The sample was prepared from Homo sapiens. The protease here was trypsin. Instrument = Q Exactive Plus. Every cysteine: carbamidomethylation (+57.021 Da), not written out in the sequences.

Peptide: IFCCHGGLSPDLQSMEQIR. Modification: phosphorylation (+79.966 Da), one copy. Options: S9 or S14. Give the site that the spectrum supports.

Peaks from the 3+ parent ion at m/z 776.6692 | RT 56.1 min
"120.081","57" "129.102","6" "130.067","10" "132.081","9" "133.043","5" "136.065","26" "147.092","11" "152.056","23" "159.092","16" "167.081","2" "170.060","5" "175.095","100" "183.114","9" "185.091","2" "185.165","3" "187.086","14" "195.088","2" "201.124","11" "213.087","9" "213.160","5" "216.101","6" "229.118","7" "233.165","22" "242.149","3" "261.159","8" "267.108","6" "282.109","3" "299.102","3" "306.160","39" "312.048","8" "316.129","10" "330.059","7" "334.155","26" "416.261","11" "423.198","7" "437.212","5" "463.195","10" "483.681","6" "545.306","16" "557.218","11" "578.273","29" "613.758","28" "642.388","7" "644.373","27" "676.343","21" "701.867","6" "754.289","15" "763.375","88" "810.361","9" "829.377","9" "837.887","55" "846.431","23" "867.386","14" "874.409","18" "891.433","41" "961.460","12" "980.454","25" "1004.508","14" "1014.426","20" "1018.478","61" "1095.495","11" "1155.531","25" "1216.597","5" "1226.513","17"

The site turns out to be S9: IFCCHGGLS(ph)PDLQSMEQIR. On the basis of y_6 at 763.375, y_7 at 891.433 and y_8 at 1004.508, the site that fits is S9, not S14.

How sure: very strong
What each peak is: 120.081: F immonium; 133.043: C(cam) immonium; 233.165: a_2; 261.159: b_2; 416.261: y_3; 437.212: y_7-H2O^2+; 545.306: y_4; 613.758: b_11-H3PO4^2+; 676.343: y_5; 763.375: y_6; 891.433: y_7; 1004.508: y_8; 1014.426: b_9-H3PO4; 1216.597: y_10; 1226.513: b_11-H3PO4
Another precursor seems to contribute: FWEVISDEHGIDPTGTYHGDSDLQLDR (4+, m/z 776.36): 334.155: b_2; 463.195: b_3; 644.373: y_5; 846.431: y_7; 961.460: y_8; 1018.478: y_9; 1155.531: y_10